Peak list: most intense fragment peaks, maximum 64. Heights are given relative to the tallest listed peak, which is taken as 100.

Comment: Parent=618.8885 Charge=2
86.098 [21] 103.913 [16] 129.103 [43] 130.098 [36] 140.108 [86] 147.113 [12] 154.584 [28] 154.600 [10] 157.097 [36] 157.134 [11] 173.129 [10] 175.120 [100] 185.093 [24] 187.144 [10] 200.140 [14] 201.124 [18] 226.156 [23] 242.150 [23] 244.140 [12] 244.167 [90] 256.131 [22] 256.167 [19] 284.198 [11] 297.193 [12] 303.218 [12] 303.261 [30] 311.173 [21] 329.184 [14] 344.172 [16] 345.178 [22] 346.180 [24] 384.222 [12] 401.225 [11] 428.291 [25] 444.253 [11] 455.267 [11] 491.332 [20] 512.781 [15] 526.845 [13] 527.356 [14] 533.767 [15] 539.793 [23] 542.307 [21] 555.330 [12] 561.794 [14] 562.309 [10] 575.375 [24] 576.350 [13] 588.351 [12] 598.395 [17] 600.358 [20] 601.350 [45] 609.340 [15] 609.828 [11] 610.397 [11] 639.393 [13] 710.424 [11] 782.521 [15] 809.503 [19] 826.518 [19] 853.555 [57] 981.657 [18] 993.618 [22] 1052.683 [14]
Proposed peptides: {"SPAKAK(prop)AVK(prop)PK": 0.90}
Monoisotopic mass: 1235.7602 Da | Precursor error: +1.8 ppm | Bonds covered: 10 of 10 | Neutral mass: 1235.762 Da | Order taken from the database: none
Assignments:
86.098 [21](?) 103.913 [16](?) 129.103 [43](y1-H2O) 130.098 [36](?) 140.108 [86](?) 147.113 [12](y1) 154.584 [28](?) 154.600 [10](?) 157.097 [36](a2) 157.134 [11](?) 173.129 [10](?) 175.120 [100](?) 185.093 [24](b2) 187.144 [10](?) 200.140 [14](?) 201.124 [18](?) 226.156 [23](y2-H2O) 242.150 [23](?) 244.140 [12](?) 244.167 [90](y2) 256.131 [22](b3) 256.167 [19](?) 284.198 [11](?) 297.193 [12](internal PAK) 303.218 [12](?) 303.261 [30](?) 311.173 [21](?) 329.184 [14](?) 344.172 [16](?) 345.178 [22](?) 346.180 [24](?) 384.222 [12](b4) 401.225 [11](?) 428.291 [25](y3) 444.253 [11](?) 455.267 [11](b5) 491.332 [20](y8++) 512.781 [15](?) 526.845 [13](y9++) 527.356 [14](y4) 533.767 [15](?) 539.793 [23](?) 542.307 [21](?) 555.330 [12](?) 561.794 [14](?) 562.309 [10](?) 575.375 [24](y10++) 576.350 [13](?) 588.351 [12](?) 598.395 [17](y5) 600.358 [20](?) 601.350 [45](?) 609.340 [15](?) 609.828 [11](?) 610.397 [11](?) 639.393 [13](b6) 710.424 [11](b7) 782.521 [15](y6) 809.503 [19](b8) 826.518 [19](?) 853.555 [57](y7) 981.657 [18](y8) 993.618 [22](b9) 1052.683 [14](y9)

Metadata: Sample origin: Homo sapiens. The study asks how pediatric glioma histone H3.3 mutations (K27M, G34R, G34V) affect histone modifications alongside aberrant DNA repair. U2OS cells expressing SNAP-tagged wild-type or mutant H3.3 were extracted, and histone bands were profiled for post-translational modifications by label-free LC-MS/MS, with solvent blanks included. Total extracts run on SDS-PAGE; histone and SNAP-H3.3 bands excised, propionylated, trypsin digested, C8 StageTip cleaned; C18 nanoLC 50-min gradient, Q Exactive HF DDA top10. Conditions of this sample: strain: U2OS; material: cells (histone gel bands from total extract). Proteolytic enzyme: trypsin. How were the spectra acquired? On Q Exactive HF, using HCD.